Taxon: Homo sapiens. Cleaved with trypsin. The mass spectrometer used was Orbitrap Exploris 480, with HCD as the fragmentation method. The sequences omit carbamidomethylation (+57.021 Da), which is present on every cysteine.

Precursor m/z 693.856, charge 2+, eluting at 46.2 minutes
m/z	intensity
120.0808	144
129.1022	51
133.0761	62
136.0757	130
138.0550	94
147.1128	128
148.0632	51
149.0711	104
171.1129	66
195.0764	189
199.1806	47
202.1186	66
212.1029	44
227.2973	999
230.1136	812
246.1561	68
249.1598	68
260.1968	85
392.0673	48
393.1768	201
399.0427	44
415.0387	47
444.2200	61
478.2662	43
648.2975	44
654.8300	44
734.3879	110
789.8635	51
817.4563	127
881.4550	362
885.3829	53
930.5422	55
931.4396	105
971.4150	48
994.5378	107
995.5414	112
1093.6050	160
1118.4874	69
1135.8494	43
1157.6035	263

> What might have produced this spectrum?
TQYIFNNM[Oxidation]VLK (0.99)

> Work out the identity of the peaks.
{"147.1128": "y1", "260.1968": "y2", "734.3879": "y6", "881.4550": "y7", "994.5378": "y8", "1157.6035": "y9", "230.1136": "b2", "393.1768": "b3", "129.1022": "y1-H2O", "817.4563": "y7-CH4SO", "930.5422": "y8-CH4SO", "1093.6050": "y9-CH4SO", "212.1029": "b2-H2O", "202.1186": "a2", "120.0808": "immonium F", "136.0757": "immonium Y", "995.5414": "y8 M+1"}